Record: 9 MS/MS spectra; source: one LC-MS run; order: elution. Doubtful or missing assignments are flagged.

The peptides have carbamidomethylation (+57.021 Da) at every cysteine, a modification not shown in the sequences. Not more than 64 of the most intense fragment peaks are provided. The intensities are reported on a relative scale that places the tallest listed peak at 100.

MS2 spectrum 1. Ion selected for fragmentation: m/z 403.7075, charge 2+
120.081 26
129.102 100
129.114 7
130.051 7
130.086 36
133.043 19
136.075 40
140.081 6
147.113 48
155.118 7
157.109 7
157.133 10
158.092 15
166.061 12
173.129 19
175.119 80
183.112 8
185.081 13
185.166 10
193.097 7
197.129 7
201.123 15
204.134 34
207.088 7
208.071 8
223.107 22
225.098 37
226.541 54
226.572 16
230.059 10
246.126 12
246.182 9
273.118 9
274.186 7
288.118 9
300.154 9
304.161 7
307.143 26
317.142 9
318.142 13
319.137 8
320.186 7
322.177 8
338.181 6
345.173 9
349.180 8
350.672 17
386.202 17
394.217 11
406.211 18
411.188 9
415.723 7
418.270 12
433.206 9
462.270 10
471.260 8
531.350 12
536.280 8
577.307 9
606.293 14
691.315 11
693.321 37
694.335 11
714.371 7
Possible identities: not identified

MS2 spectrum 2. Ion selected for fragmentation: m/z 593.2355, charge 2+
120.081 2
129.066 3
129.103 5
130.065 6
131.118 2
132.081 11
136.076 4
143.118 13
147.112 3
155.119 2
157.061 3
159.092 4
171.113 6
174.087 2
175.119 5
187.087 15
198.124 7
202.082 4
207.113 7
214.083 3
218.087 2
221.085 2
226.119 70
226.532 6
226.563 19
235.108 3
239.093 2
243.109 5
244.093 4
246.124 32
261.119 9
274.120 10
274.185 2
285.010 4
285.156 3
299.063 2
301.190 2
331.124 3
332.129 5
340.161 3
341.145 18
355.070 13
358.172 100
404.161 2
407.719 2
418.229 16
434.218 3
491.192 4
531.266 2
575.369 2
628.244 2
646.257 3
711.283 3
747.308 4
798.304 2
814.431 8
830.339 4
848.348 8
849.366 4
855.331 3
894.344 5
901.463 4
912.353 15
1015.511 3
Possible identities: unassigned

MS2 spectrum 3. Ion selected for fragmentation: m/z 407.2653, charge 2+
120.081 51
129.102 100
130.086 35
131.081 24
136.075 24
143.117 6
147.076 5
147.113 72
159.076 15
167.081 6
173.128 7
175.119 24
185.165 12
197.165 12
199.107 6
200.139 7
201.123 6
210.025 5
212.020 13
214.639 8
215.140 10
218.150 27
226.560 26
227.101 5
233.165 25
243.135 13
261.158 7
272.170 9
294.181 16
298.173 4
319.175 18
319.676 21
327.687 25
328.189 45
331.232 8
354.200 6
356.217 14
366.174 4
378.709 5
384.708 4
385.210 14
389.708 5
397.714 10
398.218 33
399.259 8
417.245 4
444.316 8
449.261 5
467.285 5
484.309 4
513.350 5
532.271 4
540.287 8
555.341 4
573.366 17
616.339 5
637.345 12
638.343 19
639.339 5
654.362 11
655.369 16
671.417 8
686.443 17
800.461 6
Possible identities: none found

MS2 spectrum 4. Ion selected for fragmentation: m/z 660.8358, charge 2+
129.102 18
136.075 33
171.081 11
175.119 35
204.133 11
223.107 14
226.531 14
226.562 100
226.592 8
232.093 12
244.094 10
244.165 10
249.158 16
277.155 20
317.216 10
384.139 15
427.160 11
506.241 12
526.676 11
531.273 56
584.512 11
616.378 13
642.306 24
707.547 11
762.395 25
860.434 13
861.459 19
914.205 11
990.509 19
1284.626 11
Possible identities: {"SGSVEVSTEQIGK": "98%"}
Modified residues: none
Theoretical neutral mass: 1319.6569 Da
Protein's organism: Fervidobacterium changbaicum
Residues the ladder does not order: S1-S3, S7-Q10, G12-K13
Annotation:
m/z 204.13: y2
m/z 317.22: y3
m/z 762.40: y7
m/z 861.46: y8
m/z 990.51: y9
m/z 232.09: b3
m/z 129.10: y1-H2O

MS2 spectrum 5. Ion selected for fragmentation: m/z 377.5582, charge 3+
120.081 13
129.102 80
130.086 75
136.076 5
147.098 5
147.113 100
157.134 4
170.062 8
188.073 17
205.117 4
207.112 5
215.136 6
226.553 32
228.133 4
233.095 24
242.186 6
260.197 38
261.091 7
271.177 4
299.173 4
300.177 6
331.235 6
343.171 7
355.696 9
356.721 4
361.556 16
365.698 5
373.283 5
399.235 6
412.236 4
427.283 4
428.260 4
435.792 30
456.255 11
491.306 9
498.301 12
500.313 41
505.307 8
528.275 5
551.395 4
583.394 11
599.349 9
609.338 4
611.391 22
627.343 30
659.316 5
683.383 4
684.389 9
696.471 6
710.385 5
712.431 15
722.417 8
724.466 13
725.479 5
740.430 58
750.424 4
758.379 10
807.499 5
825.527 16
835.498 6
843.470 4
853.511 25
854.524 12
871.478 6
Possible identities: {"MELREVILK": "90%"}
Modified residues: none
Theoretical neutral mass: 1129.6529 Da
Protein's organism: Fervidobacterium changbaicum
Residues the ladder does not order: L3-E5
Annotation:
m/z 147.11: y1
m/z 260.20: y2
m/z 373.28: y3
m/z 435.79: y7 2+
m/z 500.31: y8 2+
m/z 261.09: b2
m/z 659.32: b5
m/z 758.38: b6
m/z 871.48: b7
m/z 129.10: y1-H2O
m/z 130.09: y1-NH3
m/z 242.19: y2-H2O
m/z 427.28: y7-NH3 2+
m/z 491.31: y8-H2O 2+
m/z 233.10: a2
m/z 843.47: a7
m/z 399.24: int. ELR
m/z 498.30: int. LREV
m/z 528.28: int. ELRE
Likely co-fragmented peptide: GRELLNIAIK, charge 3, m/z 376.24; its peaks: y3 331.24, b3 343.17, b4 456.26, b6 683.38

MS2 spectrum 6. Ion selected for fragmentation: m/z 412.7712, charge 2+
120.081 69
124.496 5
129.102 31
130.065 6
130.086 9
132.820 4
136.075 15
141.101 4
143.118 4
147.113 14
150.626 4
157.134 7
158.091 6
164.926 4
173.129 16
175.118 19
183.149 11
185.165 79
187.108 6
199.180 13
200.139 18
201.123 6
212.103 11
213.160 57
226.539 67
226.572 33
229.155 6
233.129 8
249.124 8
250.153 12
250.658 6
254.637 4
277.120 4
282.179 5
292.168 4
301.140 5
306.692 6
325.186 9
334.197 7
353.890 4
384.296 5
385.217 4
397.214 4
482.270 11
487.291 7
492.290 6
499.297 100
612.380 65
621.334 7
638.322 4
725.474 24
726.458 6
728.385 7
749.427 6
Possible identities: none found

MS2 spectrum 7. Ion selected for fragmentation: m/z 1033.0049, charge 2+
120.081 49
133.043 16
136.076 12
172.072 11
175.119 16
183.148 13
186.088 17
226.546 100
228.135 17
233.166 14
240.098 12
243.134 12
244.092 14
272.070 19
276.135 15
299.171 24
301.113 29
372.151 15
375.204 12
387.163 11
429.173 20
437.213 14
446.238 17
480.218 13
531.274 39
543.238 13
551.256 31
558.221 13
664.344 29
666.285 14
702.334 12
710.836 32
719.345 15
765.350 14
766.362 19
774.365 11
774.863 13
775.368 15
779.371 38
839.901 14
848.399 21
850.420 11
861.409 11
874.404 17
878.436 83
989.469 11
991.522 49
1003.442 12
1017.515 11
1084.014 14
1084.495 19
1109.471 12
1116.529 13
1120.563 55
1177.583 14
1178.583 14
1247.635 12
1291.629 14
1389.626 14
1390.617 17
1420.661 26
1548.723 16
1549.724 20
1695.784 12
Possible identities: not identified

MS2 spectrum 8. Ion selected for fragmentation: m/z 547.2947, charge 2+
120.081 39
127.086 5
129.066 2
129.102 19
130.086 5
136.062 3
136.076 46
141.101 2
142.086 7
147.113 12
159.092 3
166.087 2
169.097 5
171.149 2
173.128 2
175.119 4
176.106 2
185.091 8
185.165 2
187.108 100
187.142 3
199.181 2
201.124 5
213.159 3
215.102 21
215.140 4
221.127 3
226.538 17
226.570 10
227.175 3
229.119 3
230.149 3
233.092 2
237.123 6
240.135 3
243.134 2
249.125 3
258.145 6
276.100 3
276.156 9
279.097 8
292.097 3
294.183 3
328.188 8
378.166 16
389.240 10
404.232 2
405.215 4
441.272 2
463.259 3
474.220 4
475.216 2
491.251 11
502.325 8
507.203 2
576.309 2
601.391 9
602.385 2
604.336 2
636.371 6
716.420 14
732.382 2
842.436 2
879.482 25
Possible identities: {"DVYDVLIEK": "95%"}
Modified residues: none
Theoretical neutral mass: 1092.5703 Da
Protein's organism: Fervidobacterium changbaicum
Residues the ladder does not order: D1-V2
Annotation:
m/z 147.11: y1
m/z 276.16: y2
m/z 389.24: y3
m/z 502.33: y4
m/z 601.39: y5
m/z 716.42: y6
m/z 879.48: y7
m/z 215.10: b2
m/z 378.17: b3
m/z 129.10: y1-H2O
m/z 130.09: y1-NH3
m/z 258.15: y2-H2O
m/z 187.11: a2
m/z 185.17: int. VL-CO
m/z 199.18: int. LI-CO
m/z 213.16: int. VL
m/z 215.14: int. IE-CO
m/z 227.18: int. LI
m/z 243.13: int. IE
m/z 279.10: int. YD
m/z 328.19: int. DVL
m/z 441.27: int. DVLI
m/z 491.25: int. YDVL
m/z 136.08: immonium Y

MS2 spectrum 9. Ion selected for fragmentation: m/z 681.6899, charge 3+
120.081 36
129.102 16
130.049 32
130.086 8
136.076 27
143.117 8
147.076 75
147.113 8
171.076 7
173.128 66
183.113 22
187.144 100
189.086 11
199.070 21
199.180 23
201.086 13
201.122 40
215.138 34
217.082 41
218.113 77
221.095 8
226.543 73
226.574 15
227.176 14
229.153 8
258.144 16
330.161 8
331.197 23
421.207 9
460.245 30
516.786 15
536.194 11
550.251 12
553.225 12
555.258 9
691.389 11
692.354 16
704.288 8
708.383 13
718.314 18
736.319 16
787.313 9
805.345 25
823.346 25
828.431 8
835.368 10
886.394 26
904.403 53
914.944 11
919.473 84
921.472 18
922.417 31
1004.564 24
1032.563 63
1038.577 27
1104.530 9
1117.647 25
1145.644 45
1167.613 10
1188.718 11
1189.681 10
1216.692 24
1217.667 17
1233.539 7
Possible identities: {"TLTGNEFLEPLHFVNPSK": "85%"}
Modified residues: none
Theoretical neutral mass: 2042.0473 Da
Protein's organism: Fervidobacterium changbaicum
Residues the ladder does not order: T1-L2, T3-L8, P10-L11, F13-N15, P16-S17
Annotation:
m/z 147.11: y1
m/z 331.20: y3
m/z 691.39: y6
m/z 828.43: y7
m/z 1038.58: y9
m/z 1167.61: y10
m/z 215.14: b2
m/z 129.10: y1-H2O
m/z 130.09: y1-NH3
m/z 187.14: a2
m/z 120.08: immonium F

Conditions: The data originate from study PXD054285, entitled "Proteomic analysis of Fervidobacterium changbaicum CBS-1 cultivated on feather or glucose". The sample comes from Fervidobacterium changbaicum. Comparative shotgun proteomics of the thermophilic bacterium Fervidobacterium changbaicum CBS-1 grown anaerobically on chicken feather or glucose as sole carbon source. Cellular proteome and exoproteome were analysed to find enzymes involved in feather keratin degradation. Bead-beating protein extraction, short SDS-PAGE migration, single band excision, cysteine alkylation, trypsin digestion; Exploris 480 data-dependent acquisition, label-free spectral counting. Sample details: strain: CBS-1; genome: CP026721. Digestion protease: trypsin. Instrument | Orbitrap Exploris 480.